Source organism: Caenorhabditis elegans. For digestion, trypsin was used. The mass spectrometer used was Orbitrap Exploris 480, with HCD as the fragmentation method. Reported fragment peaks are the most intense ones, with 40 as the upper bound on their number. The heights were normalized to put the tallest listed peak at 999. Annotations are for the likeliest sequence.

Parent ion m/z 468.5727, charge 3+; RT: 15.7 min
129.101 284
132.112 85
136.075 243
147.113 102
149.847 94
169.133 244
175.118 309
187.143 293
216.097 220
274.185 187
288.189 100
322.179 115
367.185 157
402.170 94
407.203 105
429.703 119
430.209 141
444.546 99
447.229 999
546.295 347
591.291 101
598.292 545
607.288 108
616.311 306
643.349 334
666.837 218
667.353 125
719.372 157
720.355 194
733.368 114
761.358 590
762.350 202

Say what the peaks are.
175.118: y1 +R
447.229: y4 +SAN
546.295: y5 +V
643.349: y6 +P
322.179: y6++
616.311: y11++
666.837: y12++ +T
598.292: b6
761.358: b7 +Y
429.703: b8++ +P
136.075: immonium Y

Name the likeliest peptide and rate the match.
ATGRPDYPVSANR
Reliability: almost certain, 99%

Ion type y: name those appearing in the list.
y1, y4, y5, y6, y11 and y12.

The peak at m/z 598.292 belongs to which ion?
Ion b6 is the peak at m/z 598.292: the first 6 residues (ATGRPD), charge 1+.